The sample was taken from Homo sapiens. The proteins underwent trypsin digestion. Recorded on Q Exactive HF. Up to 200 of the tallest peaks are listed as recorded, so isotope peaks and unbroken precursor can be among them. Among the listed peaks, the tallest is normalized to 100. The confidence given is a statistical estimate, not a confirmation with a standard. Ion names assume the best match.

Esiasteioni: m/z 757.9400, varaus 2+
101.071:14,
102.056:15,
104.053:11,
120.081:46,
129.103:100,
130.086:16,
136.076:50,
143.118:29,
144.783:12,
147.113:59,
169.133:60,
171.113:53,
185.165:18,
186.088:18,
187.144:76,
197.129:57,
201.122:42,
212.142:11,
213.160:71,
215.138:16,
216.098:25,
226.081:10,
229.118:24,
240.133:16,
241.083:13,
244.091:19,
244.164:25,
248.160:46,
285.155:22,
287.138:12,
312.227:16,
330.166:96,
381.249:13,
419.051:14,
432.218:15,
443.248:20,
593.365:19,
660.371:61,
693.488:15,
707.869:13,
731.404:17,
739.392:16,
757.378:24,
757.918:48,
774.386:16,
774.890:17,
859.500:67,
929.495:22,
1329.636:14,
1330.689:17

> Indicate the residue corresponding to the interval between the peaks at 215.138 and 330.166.
The difference is 115.028, which corresponds to aspartate (D), residue mass 115.027.

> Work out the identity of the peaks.
104.053 (imm M); 129.103 (y1-H2O); 130.086 (y1-NH3); 147.113 (y1); 187.144 (a2); 197.129 (b2-H2O); 215.138 (b2); 240.133 (int(APA)); 248.160 (y2); 330.166 (b3); 443.248 (b4); 660.371 (y6); 731.404 (y7); 859.500 (y8)

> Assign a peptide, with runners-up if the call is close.
TLDINVKAPALMTK
Reliability: fairly high
Alternatives: none in contention

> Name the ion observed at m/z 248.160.
The ion observed at m/z 248.160 is y2. It represents the last 2 residues (TK), charge 1+.